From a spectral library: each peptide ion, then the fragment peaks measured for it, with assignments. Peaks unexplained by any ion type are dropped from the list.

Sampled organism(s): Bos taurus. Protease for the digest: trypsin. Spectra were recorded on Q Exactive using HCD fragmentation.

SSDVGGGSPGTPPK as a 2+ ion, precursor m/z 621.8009
-----
147.112[12] y1
157.061[7] b2-H2O
172.073[7] internal-GGG
175.071[13] b2
244.166[14] y2
272.088[32] b3-H2O
290.098[61] b3
341.219[86] y3
343.161[18] internal-SPGT
361.170[24] a4
389.167[9] b4
596.339[19] y6
797.412[18] y9
854.440[100] y10
953.501[8] y11
1068.531[10] y12
-----
Posterior probability: 0.99

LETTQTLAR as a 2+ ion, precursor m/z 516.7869
-----
175.119[40] y1
215.139[65] a2
243.134[47] b2
246.157[27] y2
359.240[28] y3
460.286[13] y4
588.350[19] y5
689.395[30] y6
790.441[100] y7
901.471[17] y8-H2O
919.496[22] y8
-----
Posterior probability: 0.99

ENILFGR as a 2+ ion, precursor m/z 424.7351
-----
158.093[9] y1-NH3
175.119[26] y1
226.082[25] b2-H2O
232.141[33] y2
244.092[31] b2
339.165[23] b3-H2O
361.198[8] y3-H2O
362.182[7] y3-NH3
374.242[8] internal-ILF
379.209[100] y3
492.293[85] y4
605.380[31] y5
-----
Posterior probability: 0.99

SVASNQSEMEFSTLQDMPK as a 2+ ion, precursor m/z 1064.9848
-----
159.113[29] a2
187.108[45] b2
226.155[21] y2-H2O
244.166[81] y2
258.144[27] b3
375.209[14] y3
401.179[16] internal-ASNQ
459.219[19] b5
490.234[23] y4
569.273[16] b6-H2O
587.277[18] b6
618.289[51] y5
731.372[19] y6
832.426[32] y7
919.457[92] y8
1195.571[71] y10
1326.604[87] y11
1455.654[48] y12
1542.691[100] y13
1670.740[18] y14
-----
Posterior probability: 0.99

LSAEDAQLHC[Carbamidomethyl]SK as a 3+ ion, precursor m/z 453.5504
-----
147.113[3] y1
173.128[100] a2
201.123[30] b2
394.176[2] y3
479.721[1] y8(2+)
531.236[2] y4
535.242[1] y9-H2O(2+)
579.761[1] y10(2+)
623.277[1] y11(2+)
958.446[2] y8
-----
Posterior probability: 0.98